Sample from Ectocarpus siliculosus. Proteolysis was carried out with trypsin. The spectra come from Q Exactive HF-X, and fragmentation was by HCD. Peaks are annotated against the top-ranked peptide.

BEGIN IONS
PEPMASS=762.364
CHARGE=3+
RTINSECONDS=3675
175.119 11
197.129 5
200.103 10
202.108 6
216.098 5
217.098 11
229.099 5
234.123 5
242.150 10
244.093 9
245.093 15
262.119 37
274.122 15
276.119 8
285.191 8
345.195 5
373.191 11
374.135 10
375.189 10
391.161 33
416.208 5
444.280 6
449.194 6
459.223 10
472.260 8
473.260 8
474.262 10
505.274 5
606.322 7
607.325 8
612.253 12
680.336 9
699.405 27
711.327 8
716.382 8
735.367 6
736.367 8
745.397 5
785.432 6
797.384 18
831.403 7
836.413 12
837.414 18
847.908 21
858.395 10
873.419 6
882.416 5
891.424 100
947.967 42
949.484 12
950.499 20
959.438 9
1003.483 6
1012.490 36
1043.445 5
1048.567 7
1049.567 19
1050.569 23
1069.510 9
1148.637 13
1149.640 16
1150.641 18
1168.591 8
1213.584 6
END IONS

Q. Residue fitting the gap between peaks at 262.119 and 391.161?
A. The match is glutamate (E): gap 129.042, residue mass 129.043.

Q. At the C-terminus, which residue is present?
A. Residue: arginine (R).

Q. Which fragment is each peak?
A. y1+ (175.119), internal-NE-CO (216.098), a2+ (234.123), internal-NE (244.093), b2-NH3+ (245.093), b2+ (262.119), b3-NH3+ (374.135), b3+ (391.161), y6++ (416.208), y11++ (680.336), y5+ (716.382), y13++ (797.384), y6+ (831.403), y14++ (847.908), y15-H2O++ (882.416), y15++ (891.424), y16++ (947.967), y17-H2O++ (1003.483), y17++ (1012.490), y8-NH3+ (1043.445), y18++ (1069.510)

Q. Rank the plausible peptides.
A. FNEISTAYSVLNDDEQRQR (0.99)

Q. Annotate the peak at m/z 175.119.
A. Peak at m/z 175.119, assigned y1+: the last residue (R), charge 1+.

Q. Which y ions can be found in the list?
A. y1, y5, y6, y11, y13, y14, y15, y16, y17 and y18.

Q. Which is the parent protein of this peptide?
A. Heat shock protein 40 (Hsp, D8LFN1), residues 146 to 164.

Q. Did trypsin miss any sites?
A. 1; cleavage was missed after R17.